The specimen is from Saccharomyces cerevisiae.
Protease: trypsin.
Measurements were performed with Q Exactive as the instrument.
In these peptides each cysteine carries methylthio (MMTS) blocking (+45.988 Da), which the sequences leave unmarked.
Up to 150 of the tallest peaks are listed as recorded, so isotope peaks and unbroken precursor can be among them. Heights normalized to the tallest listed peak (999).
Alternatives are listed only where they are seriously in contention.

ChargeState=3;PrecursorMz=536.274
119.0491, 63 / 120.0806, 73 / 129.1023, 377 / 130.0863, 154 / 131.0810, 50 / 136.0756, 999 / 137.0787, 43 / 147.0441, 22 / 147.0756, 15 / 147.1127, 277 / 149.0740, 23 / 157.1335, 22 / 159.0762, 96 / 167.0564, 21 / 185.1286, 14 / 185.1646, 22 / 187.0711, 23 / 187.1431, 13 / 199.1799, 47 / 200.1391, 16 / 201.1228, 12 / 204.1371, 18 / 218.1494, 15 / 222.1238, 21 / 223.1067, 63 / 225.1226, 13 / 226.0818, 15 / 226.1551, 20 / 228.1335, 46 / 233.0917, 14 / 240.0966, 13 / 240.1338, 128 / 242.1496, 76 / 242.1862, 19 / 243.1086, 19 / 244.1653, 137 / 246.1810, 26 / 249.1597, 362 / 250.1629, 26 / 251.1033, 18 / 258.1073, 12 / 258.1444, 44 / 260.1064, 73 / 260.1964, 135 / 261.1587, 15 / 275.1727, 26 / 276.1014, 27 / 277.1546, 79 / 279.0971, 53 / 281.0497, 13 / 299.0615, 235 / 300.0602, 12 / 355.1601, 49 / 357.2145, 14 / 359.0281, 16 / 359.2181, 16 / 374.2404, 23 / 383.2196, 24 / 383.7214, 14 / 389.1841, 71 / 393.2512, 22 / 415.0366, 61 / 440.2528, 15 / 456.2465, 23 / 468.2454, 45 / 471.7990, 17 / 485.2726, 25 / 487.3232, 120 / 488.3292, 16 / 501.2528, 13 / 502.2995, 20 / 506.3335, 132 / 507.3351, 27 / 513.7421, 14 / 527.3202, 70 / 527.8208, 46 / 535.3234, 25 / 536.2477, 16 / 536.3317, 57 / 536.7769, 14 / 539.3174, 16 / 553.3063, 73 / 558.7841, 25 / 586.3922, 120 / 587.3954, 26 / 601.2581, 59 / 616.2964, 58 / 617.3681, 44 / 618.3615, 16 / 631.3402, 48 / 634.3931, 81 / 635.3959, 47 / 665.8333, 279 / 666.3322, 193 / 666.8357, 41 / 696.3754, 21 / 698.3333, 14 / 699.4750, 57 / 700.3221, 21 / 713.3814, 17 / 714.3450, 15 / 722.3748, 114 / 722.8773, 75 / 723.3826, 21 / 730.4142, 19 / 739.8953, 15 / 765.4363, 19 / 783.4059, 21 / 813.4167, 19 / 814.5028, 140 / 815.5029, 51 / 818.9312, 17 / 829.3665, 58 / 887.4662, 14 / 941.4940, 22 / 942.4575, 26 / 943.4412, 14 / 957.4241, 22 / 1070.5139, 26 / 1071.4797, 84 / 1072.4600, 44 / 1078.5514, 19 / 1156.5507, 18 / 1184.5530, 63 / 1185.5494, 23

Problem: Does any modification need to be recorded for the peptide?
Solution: No, there is none to report.

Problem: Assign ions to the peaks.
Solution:
129.1023	y1-H2O
130.0863	y1-NH3
136.0756	immonium Y
137.0787	immonium Y+i
147.1127	y1
200.1391	int. NL-CO
228.1335	int. NL
240.0966	int. EQ-H2O
242.1862	y2-H2O
243.1086	int. QN
249.1597	a2
250.1629	a2+i
258.1073	int. EQ
260.1964	y2
277.1546	b2
357.2145	y3-NH3
374.2404	y3
485.2726	y4-NH3
502.2995	y4
558.7841	y9(2+)
616.2964	y10(2+)
631.3402	y5
665.8333	y11(2+)
666.3322	y11(2+)+i
666.8357	y11(2+)+2i
713.3814	y6-NH3
722.3748	y12(2+)
722.8773	y12(2+)+i
723.3826	y12(2+)+2i
730.4142	y6
942.4575	y8-H2O
943.4412	y8-NH3

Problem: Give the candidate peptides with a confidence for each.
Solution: YLVDRDDVEQNLK [99%]

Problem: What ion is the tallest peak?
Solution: You are looking at immonium Y at m/z 136.0756, which corresponds to the immonium ion of tyrosine.

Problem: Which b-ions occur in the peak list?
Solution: b2.